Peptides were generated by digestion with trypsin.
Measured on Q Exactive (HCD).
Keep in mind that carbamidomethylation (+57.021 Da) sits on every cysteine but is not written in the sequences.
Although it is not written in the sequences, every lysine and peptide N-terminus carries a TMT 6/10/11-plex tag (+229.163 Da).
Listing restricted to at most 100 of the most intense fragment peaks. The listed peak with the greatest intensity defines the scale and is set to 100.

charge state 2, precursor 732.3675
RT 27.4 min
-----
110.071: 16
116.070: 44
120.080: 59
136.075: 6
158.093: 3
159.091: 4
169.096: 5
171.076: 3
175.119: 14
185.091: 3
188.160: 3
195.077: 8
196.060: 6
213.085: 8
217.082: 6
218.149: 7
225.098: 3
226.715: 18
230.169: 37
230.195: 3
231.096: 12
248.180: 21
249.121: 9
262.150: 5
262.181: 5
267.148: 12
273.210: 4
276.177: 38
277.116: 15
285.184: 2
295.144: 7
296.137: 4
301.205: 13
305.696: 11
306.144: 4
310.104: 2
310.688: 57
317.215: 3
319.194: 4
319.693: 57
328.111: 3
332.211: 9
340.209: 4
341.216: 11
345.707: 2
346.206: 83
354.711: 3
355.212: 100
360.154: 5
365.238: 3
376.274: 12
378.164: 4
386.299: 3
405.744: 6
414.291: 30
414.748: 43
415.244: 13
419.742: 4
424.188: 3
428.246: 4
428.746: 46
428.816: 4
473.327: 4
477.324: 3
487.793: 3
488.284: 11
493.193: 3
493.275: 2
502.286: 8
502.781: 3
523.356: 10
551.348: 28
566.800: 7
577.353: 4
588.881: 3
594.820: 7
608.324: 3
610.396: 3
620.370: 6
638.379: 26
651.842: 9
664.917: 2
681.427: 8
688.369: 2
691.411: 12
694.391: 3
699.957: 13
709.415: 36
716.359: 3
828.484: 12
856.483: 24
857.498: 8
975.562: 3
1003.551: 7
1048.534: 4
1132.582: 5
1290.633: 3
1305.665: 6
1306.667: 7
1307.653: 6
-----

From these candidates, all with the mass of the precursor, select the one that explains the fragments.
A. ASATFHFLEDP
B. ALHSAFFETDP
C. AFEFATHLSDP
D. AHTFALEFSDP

Answer: B
The b and y ion matches total 4 for A, 12 for B, 3 for C and 3 for D.

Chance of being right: 0.99
Fragment ions:
110.071  immonium H
116.070  y1
120.080  immonium F
213.085  y2-18
217.082  int(TD)
225.098  int(HS)
230.169  tag ion
231.096  y2
249.121  int(FE-28)
267.148  int(FF-28)
273.210  a1
277.116  int(FE)
295.144  int(FF)
296.137  int(HSA)
301.205  b1
306.144  int(SAF)
346.206  b5-18^2
355.212  b5^2
360.154  int(FET-18)
378.164  int(FET)
386.299  a2
414.291  b2
419.742  b6-18^2
424.188  int(FFE)
428.746  b6^2
493.193  int(FETD)
493.275  b7-18^2
523.356  a3
551.348  b3
566.800  b8^2
608.324  b9-18^2
620.370  b4-18
638.379  b4
681.427  a5
691.411  b5-18
709.415  b5
828.484  a6
856.483  b6
857.498  b6 isotope
975.562  a7
1003.551  b7